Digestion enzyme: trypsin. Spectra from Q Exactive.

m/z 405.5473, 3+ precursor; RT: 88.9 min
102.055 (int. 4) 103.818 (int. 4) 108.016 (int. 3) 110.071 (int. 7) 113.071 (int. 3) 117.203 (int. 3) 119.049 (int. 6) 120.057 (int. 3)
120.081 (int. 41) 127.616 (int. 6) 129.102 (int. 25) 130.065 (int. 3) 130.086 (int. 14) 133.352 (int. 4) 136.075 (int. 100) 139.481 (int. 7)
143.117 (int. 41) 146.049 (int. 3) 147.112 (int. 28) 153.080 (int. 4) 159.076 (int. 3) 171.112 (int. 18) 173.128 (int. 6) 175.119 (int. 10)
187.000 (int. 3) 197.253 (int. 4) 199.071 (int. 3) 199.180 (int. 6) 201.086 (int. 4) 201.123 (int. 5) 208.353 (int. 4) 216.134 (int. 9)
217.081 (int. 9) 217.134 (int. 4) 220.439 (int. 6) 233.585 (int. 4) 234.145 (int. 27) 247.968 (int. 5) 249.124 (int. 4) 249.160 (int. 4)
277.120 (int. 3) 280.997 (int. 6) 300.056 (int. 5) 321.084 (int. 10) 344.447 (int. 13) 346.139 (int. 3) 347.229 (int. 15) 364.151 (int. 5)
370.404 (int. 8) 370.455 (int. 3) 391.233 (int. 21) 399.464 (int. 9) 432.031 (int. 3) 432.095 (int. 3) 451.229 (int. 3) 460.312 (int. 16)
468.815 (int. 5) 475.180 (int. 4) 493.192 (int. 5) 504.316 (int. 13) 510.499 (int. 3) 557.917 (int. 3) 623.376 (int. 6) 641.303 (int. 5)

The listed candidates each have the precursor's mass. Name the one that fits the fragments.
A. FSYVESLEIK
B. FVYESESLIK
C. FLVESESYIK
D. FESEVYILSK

The answer is D.

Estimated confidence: 99%
Peak labels: [(102.06, "immonium E"), (120.08, "immonium F"), (129.10, "y1-H2O"), (130.09, "y1-NH3"), (136.08, "immonium Y"), (147.11, "y1"), (173.13, "internal-LS-CO"), (199.07, "internal-ES-H2O"), (201.12, "internal-LS"), (216.13, "y2-H2O"), (217.08, "internal-ES"), (234.15, "y2"), (249.12, "a2"), (277.12, "b2"), (346.14, "b3-H2O"), (347.23, "y3"), (364.15, "b3"), (460.31, "y4"), (475.18, "b4-H2O"), (493.19, "b4"), (623.38, "y5")]